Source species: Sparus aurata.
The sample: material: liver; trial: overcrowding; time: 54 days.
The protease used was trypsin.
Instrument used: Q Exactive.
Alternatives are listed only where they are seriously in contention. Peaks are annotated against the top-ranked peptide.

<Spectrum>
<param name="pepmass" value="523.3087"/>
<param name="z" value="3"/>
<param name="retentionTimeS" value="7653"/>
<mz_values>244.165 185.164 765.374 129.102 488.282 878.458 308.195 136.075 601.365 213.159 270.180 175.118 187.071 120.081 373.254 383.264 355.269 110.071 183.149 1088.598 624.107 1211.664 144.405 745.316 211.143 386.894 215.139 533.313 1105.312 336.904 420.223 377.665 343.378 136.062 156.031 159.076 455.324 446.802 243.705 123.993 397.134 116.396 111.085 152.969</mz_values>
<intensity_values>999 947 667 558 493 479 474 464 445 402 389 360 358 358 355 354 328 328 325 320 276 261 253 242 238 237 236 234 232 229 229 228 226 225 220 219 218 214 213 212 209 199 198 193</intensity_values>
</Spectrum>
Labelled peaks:
m/z 244.17: y2 +PK
m/z 765.37: y6
m/z 878.46: y7 +L
m/z 1088.60: y9 +PI
m/z 213.16: b2 +VL
m/z 270.18: b3 +G
m/z 383.26: b4 +I
m/z 129.10: y1-H2O
m/z 185.16: a2
m/z 355.27: a4
m/z 308.20: IPP internal
m/z 136.08: imm. Y
Putative peptide: VLGIPPILTEQYPK [99%]
Modifications: none
Molecular formula: C75H122N16O20
Intensity explained: 43%
Protein: Isochorismatase domain containing 2 (ISOC2, A0A671WEM9)
Position in protein: 46-59
Taxon: Sparus aurata
Observed mass: 1566.904 Da
Order not shown by the fragments: V1-L2, P6-I7, T9-Y12, P13-K14